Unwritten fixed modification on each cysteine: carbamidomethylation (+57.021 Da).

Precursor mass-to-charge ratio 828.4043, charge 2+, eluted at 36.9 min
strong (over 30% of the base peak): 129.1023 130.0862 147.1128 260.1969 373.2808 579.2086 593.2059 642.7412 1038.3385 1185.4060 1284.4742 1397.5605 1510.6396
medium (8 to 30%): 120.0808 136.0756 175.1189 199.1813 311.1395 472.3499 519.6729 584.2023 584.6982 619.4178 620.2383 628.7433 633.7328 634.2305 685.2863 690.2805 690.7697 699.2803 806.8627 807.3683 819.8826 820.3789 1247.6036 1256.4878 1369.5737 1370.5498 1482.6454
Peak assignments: no ion series assigned
Likeliest peptide: unknown

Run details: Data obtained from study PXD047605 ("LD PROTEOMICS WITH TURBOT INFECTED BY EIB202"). The sample analysed here came from Scophthalmus maximus. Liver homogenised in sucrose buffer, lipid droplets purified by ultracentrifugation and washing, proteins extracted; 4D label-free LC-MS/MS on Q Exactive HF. The protease here was trypsin. Instrument: Q Exactive HF, HCD.